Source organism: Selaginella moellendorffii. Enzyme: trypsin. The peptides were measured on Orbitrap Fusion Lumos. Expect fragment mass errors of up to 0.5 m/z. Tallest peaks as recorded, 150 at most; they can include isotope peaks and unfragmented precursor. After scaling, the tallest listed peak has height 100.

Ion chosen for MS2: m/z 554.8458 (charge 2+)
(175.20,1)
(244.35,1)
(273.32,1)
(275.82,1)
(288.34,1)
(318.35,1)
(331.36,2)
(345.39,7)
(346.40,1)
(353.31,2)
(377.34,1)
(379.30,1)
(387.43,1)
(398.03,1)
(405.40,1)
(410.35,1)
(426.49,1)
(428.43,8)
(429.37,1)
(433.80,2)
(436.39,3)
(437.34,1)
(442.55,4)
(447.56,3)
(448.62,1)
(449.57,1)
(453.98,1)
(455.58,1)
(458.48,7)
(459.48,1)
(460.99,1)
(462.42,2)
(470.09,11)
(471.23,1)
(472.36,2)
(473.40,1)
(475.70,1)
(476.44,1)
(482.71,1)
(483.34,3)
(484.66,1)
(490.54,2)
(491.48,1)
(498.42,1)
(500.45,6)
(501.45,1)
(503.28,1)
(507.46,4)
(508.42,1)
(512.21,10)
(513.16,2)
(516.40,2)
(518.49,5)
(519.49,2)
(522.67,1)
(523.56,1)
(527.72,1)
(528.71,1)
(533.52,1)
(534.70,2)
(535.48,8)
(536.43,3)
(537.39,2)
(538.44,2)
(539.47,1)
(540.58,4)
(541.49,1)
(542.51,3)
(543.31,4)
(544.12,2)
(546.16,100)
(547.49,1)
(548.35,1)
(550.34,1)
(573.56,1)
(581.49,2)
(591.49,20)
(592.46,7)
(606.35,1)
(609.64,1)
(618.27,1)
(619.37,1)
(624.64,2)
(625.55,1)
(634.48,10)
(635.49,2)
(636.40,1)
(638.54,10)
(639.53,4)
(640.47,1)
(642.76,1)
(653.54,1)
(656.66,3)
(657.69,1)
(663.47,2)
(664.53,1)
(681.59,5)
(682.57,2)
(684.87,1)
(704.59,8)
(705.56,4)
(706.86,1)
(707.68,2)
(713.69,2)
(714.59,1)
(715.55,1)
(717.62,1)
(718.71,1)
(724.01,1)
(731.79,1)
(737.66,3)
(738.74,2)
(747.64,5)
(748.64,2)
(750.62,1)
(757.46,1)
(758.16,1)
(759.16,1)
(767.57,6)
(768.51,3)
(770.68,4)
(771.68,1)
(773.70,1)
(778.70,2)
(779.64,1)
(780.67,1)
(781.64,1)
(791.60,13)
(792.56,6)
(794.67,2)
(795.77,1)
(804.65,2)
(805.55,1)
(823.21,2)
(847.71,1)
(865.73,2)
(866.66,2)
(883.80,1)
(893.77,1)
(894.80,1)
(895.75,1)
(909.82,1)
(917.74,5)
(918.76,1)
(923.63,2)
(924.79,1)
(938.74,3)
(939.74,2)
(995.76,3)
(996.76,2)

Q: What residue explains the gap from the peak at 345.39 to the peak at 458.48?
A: The gap equals 113.09 and corresponds to leucine or isoleucine (L/I), which has a residue mass of 113.08.

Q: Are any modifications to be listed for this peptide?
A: Negative.

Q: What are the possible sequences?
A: QPLGGVVLGIR
Assignment confidence: near certain

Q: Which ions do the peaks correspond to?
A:
y3	345.39
y4	458.48
y4 iso1	459.48
prec-18^2	546.16
b7-17	634.48
b7-17 iso1	635.49
y6-18	638.54

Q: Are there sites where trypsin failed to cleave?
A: No site was missed.

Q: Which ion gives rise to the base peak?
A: The signal at m/z 546.16 is annotated prec-18^2: the whole peptide after loss of water.

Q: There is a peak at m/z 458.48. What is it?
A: The m/z 458.48 peak is y4, meaning the last 4 residues (LGIR), charge 1+.

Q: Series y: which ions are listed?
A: y3 and y4.